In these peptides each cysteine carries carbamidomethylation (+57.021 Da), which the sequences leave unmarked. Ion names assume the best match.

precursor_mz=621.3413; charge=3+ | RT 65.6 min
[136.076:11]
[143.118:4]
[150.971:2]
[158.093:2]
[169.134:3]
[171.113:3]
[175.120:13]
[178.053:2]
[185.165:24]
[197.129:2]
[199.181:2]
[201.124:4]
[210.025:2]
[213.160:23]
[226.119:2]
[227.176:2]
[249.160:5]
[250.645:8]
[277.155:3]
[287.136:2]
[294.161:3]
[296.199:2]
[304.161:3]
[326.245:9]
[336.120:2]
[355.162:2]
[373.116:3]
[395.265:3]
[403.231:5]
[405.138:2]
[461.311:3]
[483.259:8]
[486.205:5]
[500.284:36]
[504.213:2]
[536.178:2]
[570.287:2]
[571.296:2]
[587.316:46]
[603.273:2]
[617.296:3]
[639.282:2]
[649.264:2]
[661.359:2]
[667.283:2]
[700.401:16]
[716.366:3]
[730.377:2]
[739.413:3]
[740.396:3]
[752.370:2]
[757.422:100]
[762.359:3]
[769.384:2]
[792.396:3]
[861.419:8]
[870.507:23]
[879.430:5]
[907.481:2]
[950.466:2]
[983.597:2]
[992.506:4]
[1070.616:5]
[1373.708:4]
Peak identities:
mz,ion
175.120,y1
304.161,y2
403.231,y3
500.284,y4
250.645,y4++
587.316,y5
294.161,y5++
700.401,y6
757.422,y7
870.507,y8
983.597,y9
1070.616,y10
1373.708,y13
213.160,b2
326.245,b3
661.359,b6
792.396,b7
879.430,b8
992.506,b9
158.093,y1-NH3
287.136,y2-NH3
483.259,y4-NH3
570.287,y5-NH3
739.413,y7-H2O
740.396,y7-NH3
861.419,b8-H2O
185.165,a2
143.118,int LG-CO
169.134,int PV-CO
171.113,int LG
197.129,int PV
199.181,int LL-CO
201.124,int SL
227.176,int LL
249.160,int LY-CO
277.155,int LY
336.120,int YN[Deamidated]G
136.076,immonium Y
ID: IVLYN[Deamidated]GMSLLGLSPVER
Match confidence: secure, 98%
Modifications: deamidation on N5
Explained intensity: 87%
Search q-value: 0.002
Residues the ladder does not order: I1-V2, N5-G6

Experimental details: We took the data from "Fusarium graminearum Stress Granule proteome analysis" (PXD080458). The biological source of the sample is Fusarium graminearum. Recorded for this sample: extract: stress granule-enriched fraction. The peptides come from proteins digested with trypsin. These spectra were measured on Q Exactive.